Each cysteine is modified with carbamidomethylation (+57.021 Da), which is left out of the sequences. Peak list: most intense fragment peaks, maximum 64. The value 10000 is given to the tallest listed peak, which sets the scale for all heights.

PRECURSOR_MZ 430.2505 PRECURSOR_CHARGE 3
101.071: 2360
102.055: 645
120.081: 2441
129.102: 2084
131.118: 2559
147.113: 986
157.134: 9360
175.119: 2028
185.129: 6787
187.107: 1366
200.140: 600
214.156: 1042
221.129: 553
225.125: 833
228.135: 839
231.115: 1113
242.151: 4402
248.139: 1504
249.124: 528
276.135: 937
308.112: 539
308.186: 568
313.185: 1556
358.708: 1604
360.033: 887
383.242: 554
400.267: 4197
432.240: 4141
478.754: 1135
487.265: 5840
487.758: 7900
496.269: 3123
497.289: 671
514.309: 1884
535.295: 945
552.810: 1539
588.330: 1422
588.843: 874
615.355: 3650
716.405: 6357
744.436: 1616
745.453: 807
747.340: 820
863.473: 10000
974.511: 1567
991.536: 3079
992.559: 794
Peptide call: LALQFTTNPKR (confident, 99%)
Elemental formula: C58H97N17O16
Calculated monoisotopic mass: 1287.7299 Da
Mass error: -0.2 ppm
Backbone bonds with an ion: 9 of 10
From protein: Thyroglobulin (TG, P01266)
Protein's organism: Homo sapiens
Peak labels: 101.071 = imm. Q, 120.081 = imm. F, 157.134 = a2, 175.119 = y1, 185.129 = b2, 214.156 = internal-LQ-28, 221.129 = internal-FT-28, 231.115 = internal-FT-18, 242.151 = internal-LQ, 248.139 = internal-QF-28, 249.124 = internal-FT, 276.135 = internal-QF, 308.186 = y5^2+, 313.185 = internal-ALQ, 358.708 = y6^2+, 383.242 = y3-17, 400.267 = y3, 432.240 = y7^2+, 487.265 = y8-18^2+, 487.758 = y8-17^2+, 496.269 = y8^2+, 497.289 = y4-17, 514.309 = y4, 552.810 = y9^2+, 588.330 = y10^2+, 615.355 = y5, 716.405 = y6, 863.473 = y7, 974.511 = y8-17, 991.536 = y8

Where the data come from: Sample from Homo sapiens. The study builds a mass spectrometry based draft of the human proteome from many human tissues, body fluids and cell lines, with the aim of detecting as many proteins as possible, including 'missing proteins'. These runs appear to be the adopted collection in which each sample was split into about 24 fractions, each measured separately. The sample was digested using trypsin. Fragmentation = HCD.